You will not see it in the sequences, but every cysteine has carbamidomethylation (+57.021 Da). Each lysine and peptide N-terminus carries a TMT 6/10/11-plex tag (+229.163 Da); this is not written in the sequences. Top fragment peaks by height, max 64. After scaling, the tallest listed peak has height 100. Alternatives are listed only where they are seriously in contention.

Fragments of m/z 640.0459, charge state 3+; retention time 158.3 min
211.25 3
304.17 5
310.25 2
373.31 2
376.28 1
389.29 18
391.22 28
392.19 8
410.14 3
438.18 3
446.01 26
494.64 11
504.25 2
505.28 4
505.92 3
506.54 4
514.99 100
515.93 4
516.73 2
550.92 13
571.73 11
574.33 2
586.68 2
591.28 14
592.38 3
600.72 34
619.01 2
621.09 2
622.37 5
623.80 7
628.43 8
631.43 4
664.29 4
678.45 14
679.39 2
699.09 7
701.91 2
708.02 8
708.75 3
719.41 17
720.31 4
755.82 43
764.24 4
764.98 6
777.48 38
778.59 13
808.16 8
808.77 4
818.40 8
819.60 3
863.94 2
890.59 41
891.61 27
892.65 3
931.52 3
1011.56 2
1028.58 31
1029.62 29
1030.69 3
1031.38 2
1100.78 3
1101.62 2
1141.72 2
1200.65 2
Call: TLAYVLPIVQSLSER (confidence 99%)
PTMs: only the fixed ones; Formula: C85[13C]4H149N20[15N]O25; Mass error: +1.1 ppm; Matched intensity: 82%; Bonds covered: 10 of 14; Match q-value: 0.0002; Protein match: ATP-dependent RNA helicase DDX51 (PAPYR_6719, A0ABQ8UEL2); Organism: Paratrimastix pyriformis; Order taken from the database: T1-Y4, E14-R15
Labelled peaks:
304.17 → y2
391.22 → y3
504.25 → y4
591.28 → y5
719.41 → y6
818.40 → y7
931.52 → y8
1028.58 → y9
514.99 → y9^2
1141.72 → y10
571.73 → y10^2
678.45 → b4
777.48 → b5
389.29 → b5^2
890.59 → b6
446.01 → b6^2
494.64 → b7^2
1100.78 → b8
550.92 → b8^2
600.72 → b9^2
708.02 → b11^2
808.16 → b13^2
1011.56 → y9-17
505.92 → y9-18^2
699.09 → b11-18^2
755.82 → b12-18^2
392.19 → y3 isotope
592.38 → y5 isotope
679.39 → b4 isotope
720.31 → y6 isotope
778.59 → b5 isotope
819.60 → y7 isotope
891.61 → b6 isotope

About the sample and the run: Source organism: Paratrimastix pyriformis. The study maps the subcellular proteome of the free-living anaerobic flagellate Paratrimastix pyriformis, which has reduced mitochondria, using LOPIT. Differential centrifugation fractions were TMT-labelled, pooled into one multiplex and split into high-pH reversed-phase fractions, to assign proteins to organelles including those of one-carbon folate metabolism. Enzyme: trypsin. Which instrument and fragmentation? Orbitrap Fusion and CID. MS2 resolution: low (0.5 m/z tolerance).